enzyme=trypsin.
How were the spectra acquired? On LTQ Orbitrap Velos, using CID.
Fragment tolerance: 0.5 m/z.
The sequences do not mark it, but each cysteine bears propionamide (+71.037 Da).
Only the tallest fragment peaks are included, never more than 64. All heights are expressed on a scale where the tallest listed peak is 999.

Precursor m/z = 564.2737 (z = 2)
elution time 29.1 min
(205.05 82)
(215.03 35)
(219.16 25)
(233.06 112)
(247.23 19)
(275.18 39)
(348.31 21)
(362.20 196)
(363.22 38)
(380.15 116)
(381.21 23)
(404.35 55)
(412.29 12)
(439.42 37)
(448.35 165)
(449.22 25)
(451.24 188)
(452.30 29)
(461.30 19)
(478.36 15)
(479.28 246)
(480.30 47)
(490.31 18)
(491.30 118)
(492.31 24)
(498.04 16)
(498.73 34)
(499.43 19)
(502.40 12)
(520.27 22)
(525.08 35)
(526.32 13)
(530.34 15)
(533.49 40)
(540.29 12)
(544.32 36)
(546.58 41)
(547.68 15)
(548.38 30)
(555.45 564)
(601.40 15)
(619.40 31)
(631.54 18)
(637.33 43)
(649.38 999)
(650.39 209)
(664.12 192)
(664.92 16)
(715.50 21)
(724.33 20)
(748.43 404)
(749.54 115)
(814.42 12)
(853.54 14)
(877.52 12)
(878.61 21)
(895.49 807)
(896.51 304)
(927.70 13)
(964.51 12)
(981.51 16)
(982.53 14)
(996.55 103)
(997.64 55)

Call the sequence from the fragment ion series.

Neutral mass 1126.533 Da (precursor m/z 564.2737, 2+).

From a start of water plus a proton (19.018), the y ions read from the C-terminal end:
y? 275.18: +256.16 = perhaps K/Q + K/Q
y? 404.35: +129.17 = E
y? 491.30: +86.95 = S
y? 649.38: +158.08 = a gap that fits A + S, or G + T (order open)
y? 748.43: +99.05 = V
y? 895.49: +147.06 = F
y? 996.55: +101.06 = T
Gap from the last y ion to MH+: 130.99 = M

Start at 1.007 (a proton) and follow the b series from the N-terminus:
b2 233.06: +232.05 = a gap that fits M + T (order open)
b3 380.15: +147.09 = F
b4 479.28: +99.13 = V
b6 637.33: +158.05 = a gap that fits A + S, or G + T (order open)
b7 724.33: +87.00 = S
b? 981.51: +257.18 = a gap that fits A + W, or E + K/Q, or R + T (order open)
How far from the last b ion to MH+ minus water? 128.02 = K/Q

Between the cleavages of b 981.51 and y 275.18, by the precursor mass: 128.14 = a gap that fits K/Q, or A + G (order open)

Partial sequence: MTFV[gap 158.05]SE[gap 128.14](K/Q).

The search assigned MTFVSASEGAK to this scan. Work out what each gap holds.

The gap of 158.05 is SA, calculated 158.069.
The gap of 128.14 is GA, calculated 128.059.
The peptide's calculated mass is 1126.533 Da.

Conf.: 0.99
Ions assigned:
205.05: a2
215.03: b2-H2O
233.06: b2
275.18: y3
362.20: b3-H2O
380.15: b3
381.21: b3 iso1
404.35: y4
448.35: y9²⁺
451.24: a4
479.28: b4
480.30: b4 iso1
491.30: y5
492.31: y5 iso1
498.73: y10²⁺
544.32: y6-H2O
548.38: b5-H2O
555.45: p-H2O²⁺
619.40: b6-H2O
637.33: b6
649.38: y7
650.39: y7 iso1
724.33: b7
748.43: y8
749.54: y8 iso1
895.49: y9
896.51: y9 iso1
981.51: b10
996.55: y10
997.64: y10 iso1